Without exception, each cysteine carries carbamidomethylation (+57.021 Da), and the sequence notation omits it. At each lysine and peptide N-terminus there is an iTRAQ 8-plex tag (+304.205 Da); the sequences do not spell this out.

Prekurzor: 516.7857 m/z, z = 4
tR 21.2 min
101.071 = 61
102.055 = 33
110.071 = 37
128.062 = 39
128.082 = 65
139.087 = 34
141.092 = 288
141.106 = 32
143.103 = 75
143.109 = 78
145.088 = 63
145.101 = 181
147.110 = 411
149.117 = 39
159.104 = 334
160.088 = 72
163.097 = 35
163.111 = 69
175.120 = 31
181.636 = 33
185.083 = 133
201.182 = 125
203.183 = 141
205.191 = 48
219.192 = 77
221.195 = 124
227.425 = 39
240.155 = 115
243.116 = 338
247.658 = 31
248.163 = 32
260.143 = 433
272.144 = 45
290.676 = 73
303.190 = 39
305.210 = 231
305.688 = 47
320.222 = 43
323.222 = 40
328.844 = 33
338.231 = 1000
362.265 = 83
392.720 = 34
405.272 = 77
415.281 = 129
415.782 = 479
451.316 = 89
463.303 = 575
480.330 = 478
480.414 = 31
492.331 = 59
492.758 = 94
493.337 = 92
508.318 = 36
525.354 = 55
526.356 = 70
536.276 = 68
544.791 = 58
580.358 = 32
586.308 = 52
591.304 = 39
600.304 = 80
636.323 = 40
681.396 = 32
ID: GRHEAESQALTEK
Probability: 0.90
Elemental formula: C73[13C]14H146N26[15N]2O29; Calculated monoisotopic mass: 2063.1221 Da; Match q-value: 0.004; Measured neutral mass: 2063.114 Da
Ions assigned: 451.316 is y1; 580.358 is y2; 392.720 is b4++; 492.758 is b6++; 328.844 is b6+++; 536.276 is b7++; 600.304 is b8++; 591.304 is b8-H2O++; 101.071 is imm. Q; 102.055 is imm. E; 110.071 is imm. H; 305.210 is intact tag

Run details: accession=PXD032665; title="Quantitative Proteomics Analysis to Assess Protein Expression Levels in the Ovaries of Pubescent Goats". The sample is from Capra hircus. Experimental condition: strain: Anhui white goat; material: ovary; itraq mix: prepubertal and pubertal ovaries. The protease here was trypsin. Measurements were performed with Q Exactive HF as the instrument.